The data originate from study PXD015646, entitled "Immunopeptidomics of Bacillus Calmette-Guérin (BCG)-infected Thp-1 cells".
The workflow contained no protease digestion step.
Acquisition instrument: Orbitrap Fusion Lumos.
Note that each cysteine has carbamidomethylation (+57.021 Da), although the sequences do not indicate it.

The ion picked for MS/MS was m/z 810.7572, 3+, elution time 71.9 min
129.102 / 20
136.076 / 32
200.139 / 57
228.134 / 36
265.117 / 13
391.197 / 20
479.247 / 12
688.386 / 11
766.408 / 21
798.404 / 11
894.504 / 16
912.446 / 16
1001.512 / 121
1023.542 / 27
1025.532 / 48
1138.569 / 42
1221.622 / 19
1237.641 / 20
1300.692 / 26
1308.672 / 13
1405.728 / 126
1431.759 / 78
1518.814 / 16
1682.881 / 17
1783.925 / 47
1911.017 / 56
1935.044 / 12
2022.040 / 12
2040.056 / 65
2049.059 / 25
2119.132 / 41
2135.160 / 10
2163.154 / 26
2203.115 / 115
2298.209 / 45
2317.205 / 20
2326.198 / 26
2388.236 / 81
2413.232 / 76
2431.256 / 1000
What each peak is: 766.408 (y6), 894.504 (y7), 1023.542 (y8), 1138.569 (y9), 1237.641 (y10), 1308.672 (y11), 1405.728 (y12), 1518.814 (y13), 1911.017 (y16), 2040.056 (y17), 2203.115 (y18), 228.134 (b2), 391.197 (b3), 912.446 (b7), 1025.532 (b8), 2049.059 (b17), 2022.040 (y17-H2O), 2298.209 (y19-H2O), 200.139 (a2), 136.076 (Imm-Y)
Rank 1: NLYEKTYLPAVDEKLRDLYS
Match confidence: 0.99
PTMs: none
Formula: C111H172N26O35
Calculated mass: 2429.2478 Da
Matched intensity: 33%
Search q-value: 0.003
Source protein: Apolipoprotein C-II (APOC2, P02655)
Precursor neutral mass: 2429.250 Da